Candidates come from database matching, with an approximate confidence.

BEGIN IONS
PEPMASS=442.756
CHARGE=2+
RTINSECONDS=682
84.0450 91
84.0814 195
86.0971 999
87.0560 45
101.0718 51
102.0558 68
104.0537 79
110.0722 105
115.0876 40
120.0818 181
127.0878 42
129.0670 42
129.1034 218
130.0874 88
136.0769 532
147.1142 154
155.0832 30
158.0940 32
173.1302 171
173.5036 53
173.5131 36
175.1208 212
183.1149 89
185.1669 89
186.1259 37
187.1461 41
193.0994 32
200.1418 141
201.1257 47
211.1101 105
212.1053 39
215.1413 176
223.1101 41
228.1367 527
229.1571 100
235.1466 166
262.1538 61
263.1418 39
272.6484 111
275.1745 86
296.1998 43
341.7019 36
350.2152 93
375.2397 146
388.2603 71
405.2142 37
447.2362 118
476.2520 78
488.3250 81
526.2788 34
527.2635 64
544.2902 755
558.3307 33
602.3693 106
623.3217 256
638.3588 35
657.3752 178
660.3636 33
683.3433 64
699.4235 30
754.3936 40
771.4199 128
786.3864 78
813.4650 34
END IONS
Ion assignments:
y_1 175.1208
y_2 262.1538
y_3 375.2397
y_4 488.3250
y_5 602.3693
y_6 699.4235
y_6^2+ 350.2152
y_8 813.4650
b_2 129.0670
y_6-NH3^2+ 341.7019
a_2 101.0718
a_3 158.0940
int GGP 212.1053
immonium L/I 86.0971
immonium N 87.0560
Candidates: {"AGGPNILSR": "99%"}
Calculated mass: 883.4876 Da | Explained intensity: 25% | Protein match: Delta-1-pyrroline-5-carboxylate dehydrogenase, mitochondrial (PUT2, P07275) | Protein positions: 543-551 | Organism: Saccharomyces cerevisiae | Precursor neutral mass: 883.497 Da

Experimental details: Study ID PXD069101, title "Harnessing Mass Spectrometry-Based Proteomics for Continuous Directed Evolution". The biological source of the sample is Saccharomyces cerevisiae. Experimental condition: method: nano C18 LC, Orbitrap Fusion DDA, label-free. Digestion was done with trypsin. Fragmentation used: HCD.